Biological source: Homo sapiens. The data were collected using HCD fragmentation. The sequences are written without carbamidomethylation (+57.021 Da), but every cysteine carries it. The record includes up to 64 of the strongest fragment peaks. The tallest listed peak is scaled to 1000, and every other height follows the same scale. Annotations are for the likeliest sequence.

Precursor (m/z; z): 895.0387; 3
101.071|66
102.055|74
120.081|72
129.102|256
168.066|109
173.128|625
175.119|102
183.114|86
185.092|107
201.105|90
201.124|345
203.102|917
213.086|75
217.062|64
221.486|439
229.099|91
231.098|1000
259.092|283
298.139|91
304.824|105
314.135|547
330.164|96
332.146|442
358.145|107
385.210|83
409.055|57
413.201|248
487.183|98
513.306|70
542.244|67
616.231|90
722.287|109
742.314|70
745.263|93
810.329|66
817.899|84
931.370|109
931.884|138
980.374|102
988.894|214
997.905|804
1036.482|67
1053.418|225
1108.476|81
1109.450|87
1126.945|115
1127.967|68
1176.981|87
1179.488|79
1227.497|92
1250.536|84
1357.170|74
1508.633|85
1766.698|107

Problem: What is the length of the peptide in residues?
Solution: A total of 23 residues.

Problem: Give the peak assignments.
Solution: y6 (722.287) | y8 (980.374) | y9 (1108.476) | y10 (1179.488) | y11 (1250.536) | y13 (1508.633) | y15 (1766.698) | y17++ (997.905) | y19++ (1126.945) | b2 (231.098) | b3 (332.146) | y14-H2O++ (810.329) | y17-H2O++ (988.894) | y18-H2O++ (1053.418) | b2-H2O (213.086) | b3-H2O (314.135) | b4-H2O (413.201) | b5-H2O (542.244) | a2 (203.102) | internal-TV-CO (173.128) | internal-TV-H2O (183.114) | internal-PM-CO (201.105) | internal-TV (201.124) | internal-PM (229.099) | internal-EE (259.092) | internal-ETV (330.164) | internal-EPM (358.145) | internal-EEPM (487.183) | internal-PMEEE (616.231) | immonium E (102.055)

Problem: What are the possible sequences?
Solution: TETVEEPMEEEEAAKEEKEESDD (confidence 0.99)

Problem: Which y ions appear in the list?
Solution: y6, y8, y9, y10, y11, y13, y15, y17 and y19.

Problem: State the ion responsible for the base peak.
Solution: You are looking at b2 at m/z 231.098, which corresponds to the first 2 residues (TE), charge 1+.